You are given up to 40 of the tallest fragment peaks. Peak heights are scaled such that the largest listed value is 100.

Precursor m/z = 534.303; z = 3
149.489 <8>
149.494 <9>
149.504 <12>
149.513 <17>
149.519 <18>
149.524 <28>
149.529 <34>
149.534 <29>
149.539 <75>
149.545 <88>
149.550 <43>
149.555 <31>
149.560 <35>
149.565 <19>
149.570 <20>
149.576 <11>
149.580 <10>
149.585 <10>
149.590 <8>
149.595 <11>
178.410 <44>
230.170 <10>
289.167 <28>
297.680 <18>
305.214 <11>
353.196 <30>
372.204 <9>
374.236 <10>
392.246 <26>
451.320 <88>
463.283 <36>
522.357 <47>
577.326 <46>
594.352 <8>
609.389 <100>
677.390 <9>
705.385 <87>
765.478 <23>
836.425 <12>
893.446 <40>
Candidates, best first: {"(+304.21)-SANQMGVSAK(+304.21)": "almost certain"}
Explained intensity: 45%
Backbone bonds with an ion: 9 of 9
From protein: Mediator of RNA polymerase II transcription subunit 27 (MED27, Q6P2C8)
Residues the ladder does not order: none
Matched peaks:
ion	m/z
y1	451.320
y2	522.357
y3	609.389
y5	765.478
b1	392.246
b2	463.283
b3	577.326
b4	705.385
b5	836.425
b6	893.446
y5-H2O 2+	374.236
a4	677.390
tag ion	305.214

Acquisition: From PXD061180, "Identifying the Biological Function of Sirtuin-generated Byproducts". Biological source: Homo sapiens. Recorded for this sample: strain: HCT116; material: cell lysate; extract: soluble fraction after 48-58 °C heat gradient; multiplexed treatments: water control, O-acetyl-ADP-ribose, ADP-ribose, nicotinamide, NAD, AMP (1 mM each). Digestion was done with trypsin. MS2 spectra: HCD, acquired on Orbitrap Fusion Lumos.